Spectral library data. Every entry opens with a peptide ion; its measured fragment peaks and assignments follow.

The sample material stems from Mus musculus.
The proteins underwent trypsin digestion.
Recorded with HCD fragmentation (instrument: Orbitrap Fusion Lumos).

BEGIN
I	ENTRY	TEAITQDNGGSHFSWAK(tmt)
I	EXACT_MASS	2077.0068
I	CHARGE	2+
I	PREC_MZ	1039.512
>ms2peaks
  mz:136.076 | h:41
  mz:157.133 | h:88 | annotation:internal AI-CO
  mz:174.160 | h:46
  mz:175.119 | h:25
  mz:178.200 | h:105
  mz:178.207 | h:25
  mz:185.092 | h:30
  mz:185.128 | h:47 | annotation:internal AI
  mz:197.128 | h:28 | annotation:internal IT-H2O
  mz:201.087 | h:40 | annotation:internal EA
  mz:203.103 | h:235 | annotation:a2
  mz:215.139 | h:44 | annotation:internal IT
  mz:225.098 | h:37 | annotation:internal SH
  mz:230.114 | h:86 | annotation:internal TQ
  mz:230.170 | h:272 | annotation:intact tag
  mz:231.097 | h:917 | annotation:b2
  mz:244.093 | h:31 | annotation:internal QD
  mz:257.140 | h:48 | annotation:internal HF-CO
  mz:268.166 | h:43 | annotation:internal AIT-H2O
  mz:284.124 | h:76 | annotation:b3-H2O
  mz:285.135 | h:71 | annotation:internal HF
  mz:286.176 | h:63 | annotation:internal AIT
  mz:302.135 | h:842 | annotation:b3
  mz:339.141 | h:27 | annotation:internal GGSH
  mz:345.141 | h:78 | annotation:internal TQD
  mz:372.167 | h:32 | annotation:internal SHF
  mz:376.276 | h:503 | annotation:y1
  mz:385.172 | h:35
  mz:387.224 | h:74 | annotation:a4
  mz:397.209 | h:29 | annotation:b4-H2O
  mz:403.182 | h:43
  mz:415.219 | h:60 | annotation:b4
  mz:447.313 | h:523 | annotation:y2
  mz:453.185 | h:29
  mz:480.246 | h:30
  mz:498.256 | h:26 | annotation:b5-H2O
  mz:502.779 | h:35
  mz:516.266 | h:30 | annotation:b5
  mz:533.174 | h:25
  mz:555.231 | h:26
  mz:560.399 | h:26
  mz:568.211 | h:46
  mz:572.258 | h:42
  mz:574.807 | h:26 | annotation:y8++
  mz:600.253 | h:27
  mz:603.318 | h:35 | annotation:y9++
  mz:633.392 | h:454 | annotation:y3
  mz:651.248 | h:26
  mz:660.338 | h:53 | annotation:y10++
  mz:669.274 | h:26
  mz:679.245 | h:28
  mz:687.285 | h:41
  mz:696.270 | h:24
  mz:702.415 | h:67 | annotation:y4-H2O
  mz:717.852 | h:52 | annotation:y11++
  mz:720.424 | h:999 | annotation:y4
  mz:746.460 | h:54
  mz:751.312 | h:25
  mz:769.323 | h:31
  mz:772.875 | h:34 | annotation:y12-H2O++
  mz:773.367 | h:53 | annotation:y12-NH3++
  mz:779.308 | h:48
  mz:797.319 | h:74
  mz:802.310 | h:37
  mz:804.362 | h:27
  mz:823.397 | h:27 | annotation:y13-H2O++
  mz:832.406 | h:70 | annotation:y13++
  mz:849.479 | h:32 | annotation:y5-H2O
  mz:867.492 | h:868 | annotation:y5
  mz:916.392 | h:45
  mz:944.390 | h:57
  mz:1004.552 | h:303 | annotation:y6
  mz:1031.419 | h:41
  mz:1053.420 | h:25
  mz:1073.573 | h:32 | annotation:y7-H2O
  mz:1091.583 | h:146 | annotation:y7
  mz:1148.605 | h:138 | annotation:y8
  mz:1161.563 | h:25
  mz:1162.568 | h:32
  mz:1187.611 | h:28 | annotation:y9-H2O
  mz:1193.519 | h:36 | annotation:b12-H2O
  mz:1205.626 | h:234 | annotation:y9
  mz:1211.525 | h:38 | annotation:b12
  mz:1217.495 | h:25
  mz:1262.617 | h:26
  mz:1288.539 | h:31
  mz:1301.659 | h:25 | annotation:y10-H2O
  mz:1302.644 | h:49 | annotation:y10-NH3
  mz:1319.669 | h:180 | annotation:y10
  mz:1330.604 | h:34 | annotation:a13
  mz:1358.597 | h:26 | annotation:b13
  mz:1416.679 | h:25 | annotation:y11-H2O
  mz:1417.667 | h:43 | annotation:y11-NH3
  mz:1434.696 | h:200 | annotation:y11
  mz:1445.637 | h:28 | annotation:b14
  mz:1544.740 | h:29 | annotation:y12-H2O
  mz:1545.728 | h:78 | annotation:y12-NH3
  mz:1562.753 | h:52 | annotation:y12
  mz:1645.791 | h:34 | annotation:y13-H2O
  mz:1663.802 | h:151 | annotation:y13
END
Estimated probability: 99%

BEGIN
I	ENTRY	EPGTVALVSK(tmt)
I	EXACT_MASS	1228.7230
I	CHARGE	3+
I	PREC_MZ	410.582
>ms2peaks
  mz:120.081 | h:30
  mz:136.075 | h:24
  mz:141.066 | h:54 | annotation:internal GT-H2O
  mz:155.081 | h:29 | annotation:internal PG
  mz:157.133 | h:40 | annotation:internal AL-CO
  mz:159.076 | h:36 | annotation:internal GT
  mz:171.113 | h:14 | annotation:internal VA
  mz:173.128 | h:19 | annotation:internal TV-CO
  mz:175.119 | h:17
  mz:176.159 | h:16
  mz:178.198 | h:57
  mz:178.205 | h:133
  mz:181.097 | h:57
  mz:185.128 | h:20 | annotation:internal AL
  mz:185.165 | h:21
  mz:186.153 | h:14
  mz:201.123 | h:10 | annotation:internal TV
  mz:209.092 | h:150 | annotation:b2-H2O
  mz:212.103 | h:12
  mz:212.139 | h:25
  mz:230.170 | h:209 | annotation:intact tag
  mz:232.157 | h:23 | annotation:y2++
  mz:238.118 | h:110
  mz:240.134 | h:57 | annotation:internal GTV-H2O
  mz:247.107 | h:26
  mz:248.181 | h:17
  mz:255.145 | h:14
  mz:256.129 | h:70 | annotation:a3
  mz:258.145 | h:13 | annotation:internal GTV
  mz:267.170 | h:14
  mz:284.196 | h:13 | annotation:internal VAL
  mz:295.139 | h:11
  mz:300.155 | h:12
  mz:306.179 | h:11
  mz:309.191 | h:38
  mz:311.171 | h:17
  mz:323.134 | h:12
  mz:327.202 | h:31
  mz:329.182 | h:15 | annotation:internal GTVA
  mz:331.254 | h:17
  mz:337.186 | h:37
  mz:339.166 | h:25
  mz:340.149 | h:11
  mz:349.150 | h:330
  mz:355.198 | h:28 | annotation:internal PGTV
  mz:367.161 | h:229 | annotation:b4-H2O
  mz:376.275 | h:404 | annotation:y1
  mz:377.239 | h:15
  mz:385.171 | h:13 | annotation:b4
  mz:393.177 | h:17
  mz:394.208 | h:27
  mz:398.239 | h:24
  mz:408.224 | h:35
  mz:420.224 | h:139
  mz:422.204 | h:21
  mz:426.234 | h:37 | annotation:internal PGTVA
  mz:433.297 | h:187
  mz:438.199 | h:11
  mz:438.234 | h:60
  mz:445.296 | h:23 | annotation:y2-H2O
  mz:447.312 | h:21
  mz:448.219 | h:197
  mz:456.245 | h:12 | annotation:a5
  mz:463.307 | h:999 | annotation:y2
  mz:466.229 | h:116 | annotation:b5-H2O
  mz:473.292 | h:16
  mz:484.240 | h:23 | annotation:b5
  mz:491.302 | h:13
  mz:509.270 | h:14
  mz:519.256 | h:25
  mz:527.281 | h:13 | annotation:a6
  mz:537.266 | h:57 | annotation:b6-H2O
  mz:544.365 | h:25 | annotation:y3-H2O
  mz:555.277 | h:36 | annotation:b6
  mz:562.375 | h:217 | annotation:y3
  mz:675.461 | h:18 | annotation:y4
  mz:699.437 | h:12
END
Estimated probability: 99%

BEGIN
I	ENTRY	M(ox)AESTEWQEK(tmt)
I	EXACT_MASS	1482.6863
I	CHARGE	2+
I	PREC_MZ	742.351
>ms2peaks
  mz:125.964 | h:23
  mz:132.472 | h:22
  mz:136.061 | h:82
  mz:143.927 | h:20
  mz:147.441 | h:21
  mz:150.755 | h:25
  mz:150.760 | h:29
  mz:152.057 | h:27
  mz:155.078 | h:20
  mz:155.081 | h:271 | annotation:b2-CH4SO
  mz:157.308 | h:23
  mz:158.092 | h:25
  mz:159.091 | h:60 | annotation:Imm-W
  mz:165.255 | h:22
  mz:171.076 | h:53
  mz:175.119 | h:37
  mz:178.201 | h:794
  mz:178.207 | h:94
  mz:185.092 | h:27
  mz:186.154 | h:23
  mz:191.085 | h:357 | annotation:a2
  mz:192.077 | h:33
  mz:193.093 | h:23
  mz:201.087 | h:39 | annotation:internal AE
  mz:211.072 | h:38
  mz:214.407 | h:25
  mz:219.079 | h:629 | annotation:b2
  mz:220.041 | h:24
  mz:230.170 | h:446 | annotation:intact tag
  mz:238.083 | h:32
  mz:248.180 | h:29
  mz:254.113 | h:27
  mz:256.092 | h:99
  mz:256.129 | h:37
  mz:264.098 | h:30
  mz:266.113 | h:76
  mz:282.107 | h:44
  mz:284.124 | h:313 | annotation:b3-CH4SO
  mz:288.118 | h:31 | annotation:internal AES
  mz:289.206 | h:40
  mz:293.351 | h:30
  mz:295.222 | h:30
  mz:300.119 | h:81 | annotation:internal EST-H2O
  mz:301.208 | h:26
  mz:312.049 | h:48
  mz:312.100 | h:30
  mz:318.129 | h:35 | annotation:internal EST
  mz:319.172 | h:72
  mz:330.112 | h:88 | annotation:b3-H2O
  mz:335.270 | h:32
  mz:345.198 | h:42
  mz:348.122 | h:484 | annotation:b3
  mz:351.671 | h:31
  mz:353.145 | h:57
  mz:371.156 | h:59 | annotation:b4-CH4SO
  mz:376.275 | h:689 | annotation:y1
  mz:380.156 | h:33
  mz:385.714 | h:29
  mz:390.959 | h:31
  mz:393.205 | h:70
  mz:394.716 | h:38
  mz:417.143 | h:41 | annotation:b4-H2O
  mz:435.154 | h:41 | annotation:b4
  mz:487.307 | h:36 | annotation:y2-H2O
  mz:490.878 | h:30
  mz:491.931 | h:36
  mz:505.318 | h:675 | annotation:y2
  mz:583.236 | h:33
  mz:615.364 | h:72 | annotation:y3-H2O
  mz:616.350 | h:169 | annotation:y3-NH3
  mz:633.377 | h:774 | annotation:y3
  mz:784.421 | h:60
  mz:801.442 | h:36 | annotation:y4-H2O
  mz:802.428 | h:58 | annotation:y4-NH3
  mz:819.456 | h:999 | annotation:y4
  mz:819.503 | h:17
  mz:930.486 | h:94 | annotation:y5-H2O
  mz:931.469 | h:49 | annotation:y5-NH3
  mz:933.155 | h:32
  mz:948.497 | h:437 | annotation:y5
  mz:1049.545 | h:363 | annotation:y6
  mz:1080.903 | h:29
  mz:1100.558 | h:104
  mz:1118.562 | h:38 | annotation:y7-H2O
  mz:1136.578 | h:554 | annotation:y7
  mz:1139.595 | h:29
  mz:1247.608 | h:94 | annotation:y8-H2O
  mz:1265.621 | h:209 | annotation:y8
  mz:1309.544 | h:30
  mz:1325.544 | h:70
  mz:1328.548 | h:36
  mz:1329.546 | h:40
  mz:1336.656 | h:33 | annotation:y9
  mz:1346.651 | h:59
END
Estimated probability: 99%

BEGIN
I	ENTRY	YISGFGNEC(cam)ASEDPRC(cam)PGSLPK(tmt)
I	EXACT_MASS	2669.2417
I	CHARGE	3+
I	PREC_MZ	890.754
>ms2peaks
  mz:120.081 | h:56 | annotation:Imm-F
  mz:136.076 | h:149 | annotation:Imm-Y
  mz:174.160 | h:12
  mz:177.102 | h:12
  mz:178.201 | h:45
  mz:230.170 | h:42 | annotation:intact tag
  mz:237.134 | h:12
  mz:249.160 | h:134 | annotation:a2
  mz:254.161 | h:27 | annotation:internal PR
  mz:277.155 | h:23 | annotation:b2
  mz:292.129 | h:18 | annotation:internal SGF
  mz:351.207 | h:14
  mz:376.276 | h:29 | annotation:y1
  mz:386.197 | h:13
  mz:397.165 | h:16
  mz:414.192 | h:18 | annotation:internal PRC(cam)
  mz:446.167 | h:12
  mz:473.329 | h:170 | annotation:y2
  mz:477.323 | h:11
  mz:586.413 | h:17 | annotation:y3
  mz:611.850 | h:15 | annotation:y9-H2O++
  mz:612.343 | h:25 | annotation:y9-NH3++
  mz:620.354 | h:25
  mz:620.855 | h:999 | annotation:y9++
  mz:655.298 | h:11 | annotation:internal PRC(cam)PGS
  mz:673.444 | h:12 | annotation:y4
  mz:730.466 | h:12 | annotation:y5
  mz:740.387 | h:35
  mz:768.382 | h:27
  mz:786.405 | h:29 | annotation:y12++
  mz:821.924 | h:32 | annotation:y13++
  mz:827.518 | h:72 | annotation:y6
  mz:883.445 | h:25
  mz:901.939 | h:48 | annotation:y14++
  mz:966.460 | h:22 | annotation:y15++
  mz:987.549 | h:34 | annotation:y7
  mz:1011.540 | h:17
  mz:1023.483 | h:14 | annotation:y16++
  mz:1051.993 | h:39 | annotation:y17++
  mz:1065.551 | h:16
  mz:1068.562 | h:13
  mz:1082.577 | h:100
  mz:1085.586 | h:69
  mz:1154.037 | h:12 | annotation:y19++
  mz:1197.554 | h:29 | annotation:y20++
  mz:1223.677 | h:17 | annotation:y9-NH3
  mz:1240.702 | h:95 | annotation:y9
END
Estimated probability: 99%

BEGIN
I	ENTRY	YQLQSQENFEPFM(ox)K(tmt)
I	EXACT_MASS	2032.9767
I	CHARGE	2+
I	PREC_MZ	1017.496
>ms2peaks
  mz:120.081 | h:32 | annotation:Imm-F
  mz:136.076 | h:340 | annotation:Imm-Y
  mz:178.199 | h:77
  mz:178.206 | h:47
  mz:181.061 | h:19
  mz:181.097 | h:183
  mz:197.128 | h:24
  mz:198.087 | h:34
  mz:199.071 | h:17
  mz:214.155 | h:14
  mz:216.098 | h:53
  mz:217.133 | h:14
  mz:225.123 | h:39
  mz:226.082 | h:13
  mz:230.170 | h:130 | annotation:intact tag
  mz:234.124 | h:13
  mz:241.082 | h:22
  mz:242.150 | h:85
  mz:244.093 | h:15
  mz:247.108 | h:13
  mz:258.076 | h:24
  mz:258.109 | h:29
  mz:260.205 | h:12
  mz:262.119 | h:14
  mz:264.135 | h:22 | annotation:a2
  mz:273.212 | h:28
  mz:275.103 | h:105 | annotation:b2-NH3
  mz:277.119 | h:14
  mz:292.129 | h:437 | annotation:b2
  mz:292.142 | h:12
  mz:294.145 | h:14
  mz:301.244 | h:44
  mz:309.119 | h:40
  mz:311.172 | h:17 | annotation:internal LQS-H2O
  mz:313.244 | h:12
  mz:326.146 | h:18
  mz:327.130 | h:36 | annotation:internal SQE-H2O
  mz:329.182 | h:26 | annotation:internal LQS
  mz:344.124 | h:22
  mz:345.141 | h:25 | annotation:internal SQE
  mz:352.198 | h:16
  mz:353.182 | h:26
  mz:355.125 | h:23
  mz:370.177 | h:12
  mz:370.209 | h:16 | annotation:internal QLQ
  mz:373.151 | h:15 | annotation:internal ENF-H2O
  mz:376.276 | h:154 | annotation:y1
  mz:384.221 | h:17
  mz:387.203 | h:14 | annotation:b3-H2O
  mz:388.187 | h:18 | annotation:b3-NH3
  mz:391.162 | h:22 | annotation:internal ENF
  mz:403.161 | h:12
  mz:405.213 | h:80 | annotation:b3
  mz:420.189 | h:12
  mz:422.204 | h:21
  mz:422.240 | h:14
  mz:438.162 | h:13
  mz:442.157 | h:13
  mz:455.189 | h:22
  mz:456.173 | h:18
  mz:459.184 | h:14 | annotation:internal SQEN
  mz:459.313 | h:163 | annotation:y2-CH4SO
  mz:471.223 | h:13
  mz:516.246 | h:16 | annotation:b4-NH3
  mz:523.311 | h:55 | annotation:y2
  mz:533.273 | h:18 | annotation:b4
  mz:552.205 | h:12
  mz:561.229 | h:12
  mz:606.254 | h:17
  mz:606.382 | h:60 | annotation:y3-CH4SO
  mz:670.381 | h:31 | annotation:y3
  mz:685.423 | h:13
  mz:702.433 | h:22
  mz:703.434 | h:999 | annotation:y4-CH4SO
  mz:717.285 | h:21
  mz:733.591 | h:18
  mz:733.842 | h:31
  mz:752.408 | h:31
  mz:754.372 | h:12
  mz:767.432 | h:345 | annotation:y4
  mz:814.466 | h:116
  mz:832.476 | h:158 | annotation:y5-CH4SO
  mz:878.464 | h:24 | annotation:y5-H2O
  mz:896.475 | h:62 | annotation:y5
  mz:979.544 | h:122 | annotation:y6-CH4SO
  mz:989.530 | h:16
  mz:1043.544 | h:42 | annotation:y6
  mz:1076.559 | h:28
  mz:1093.587 | h:110 | annotation:y7-CH4SO
  mz:1140.562 | h:14 | annotation:y7-NH3
  mz:1157.585 | h:45 | annotation:y7
  mz:1204.620 | h:25
  mz:1205.606 | h:14
  mz:1222.629 | h:91 | annotation:y8-CH4SO
  mz:1286.625 | h:29 | annotation:y8
  mz:1333.660 | h:32
  mz:1350.690 | h:22 | annotation:y9-CH4SO
  mz:1419.711 | h:15
  mz:1420.693 | h:16
  mz:1437.720 | h:96 | annotation:y10-CH4SO
END
Estimated probability: 99%

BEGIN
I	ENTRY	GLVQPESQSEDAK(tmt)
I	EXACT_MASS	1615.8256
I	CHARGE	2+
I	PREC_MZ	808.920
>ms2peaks
  mz:135.511 | h:32
  mz:143.118 | h:189 | annotation:a2
  mz:169.133 | h:15
  mz:171.076 | h:20
  mz:171.113 | h:175 | annotation:b2
  mz:178.198 | h:26
  mz:178.205 | h:53
  mz:180.113 | h:11
  mz:181.061 | h:12
  mz:181.097 | h:16
  mz:185.165 | h:15
  mz:197.165 | h:13
  mz:198.087 | h:12 | annotation:internal SQ-H2O
  mz:199.071 | h:27 | annotation:internal ES-H2O
  mz:199.108 | h:85 | annotation:internal PE-CO
  mz:208.108 | h:40
  mz:209.092 | h:33 | annotation:internal PE-H2O
  mz:211.108 | h:13
  mz:216.098 | h:35 | annotation:internal SQ
  mz:217.082 | h:20 | annotation:internal ES
  mz:225.160 | h:61
  mz:226.119 | h:10 | annotation:internal QP
  mz:227.103 | h:114 | annotation:internal PE
  mz:228.134 | h:155 | annotation:internal VQ
  mz:230.170 | h:135 | annotation:intact tag
  mz:233.132 | h:18
  mz:252.171 | h:25 | annotation:b3-H2O
  mz:270.181 | h:136 | annotation:b3
  mz:287.208 | h:43
  mz:296.125 | h:19 | annotation:internal PES-H2O
  mz:299.172 | h:22
  mz:303.130 | h:10 | annotation:internal SQS
  mz:314.135 | h:67 | annotation:internal PES
  mz:327.130 | h:22
  mz:331.161 | h:24
  mz:337.151 | h:12 | annotation:internal QPE-H2O
  mz:338.135 | h:40
  mz:351.203 | h:12
  mz:355.162 | h:12 | annotation:internal QPE
  mz:376.276 | h:205 | annotation:y1
  mz:398.240 | h:10 | annotation:b4
  mz:407.156 | h:12
  mz:414.198 | h:12
  mz:424.183 | h:38
  mz:425.167 | h:18
  mz:442.193 | h:45 | annotation:internal QPES
  mz:444.735 | h:12 | annotation:y6-H2O++
  mz:447.313 | h:559 | annotation:y2
  mz:511.214 | h:11
  mz:529.226 | h:16 | annotation:internal PESQS
  mz:544.329 | h:12 | annotation:y3-H2O
  mz:562.340 | h:255 | annotation:y3
  mz:601.299 | h:30 | annotation:y9-H2O++
  mz:610.304 | h:78 | annotation:y9++
  mz:640.257 | h:11
  mz:656.324 | h:13
  mz:665.328 | h:189 | annotation:y10-H2O++
  mz:673.372 | h:35 | annotation:y4-H2O
  mz:691.383 | h:192 | annotation:y4
  mz:706.348 | h:12
  mz:760.404 | h:39 | annotation:y5-H2O
  mz:773.295 | h:32
  mz:778.414 | h:495 | annotation:y5
  mz:844.332 | h:11
  mz:871.435 | h:12
  mz:883.343 | h:24
  mz:888.461 | h:44 | annotation:y6-H2O
  mz:889.446 | h:95 | annotation:y6-NH3
  mz:906.473 | h:121 | annotation:y6
  mz:940.456 | h:11
  mz:958.468 | h:19
  mz:975.493 | h:38 | annotation:y7-H2O
  mz:976.480 | h:15 | annotation:y7-NH3
  mz:990.437 | h:18
  mz:993.504 | h:376 | annotation:y7
  mz:1062.469 | h:19
  mz:1065.480 | h:12
  mz:1104.537 | h:55 | annotation:y8-H2O
  mz:1122.547 | h:155 | annotation:y8
  mz:1132.530 | h:17
  mz:1172.518 | h:14
  mz:1183.576 | h:23
  mz:1201.589 | h:96 | annotation:y9-H2O
  mz:1202.573 | h:29 | annotation:y9-NH3
  mz:1219.600 | h:999 | annotation:y9
  mz:1292.556 | h:17
  mz:1329.649 | h:23 | annotation:y10-H2O
  mz:1330.631 | h:78 | annotation:y10-NH3
  mz:1347.660 | h:17 | annotation:y10
END
Estimated probability: 99%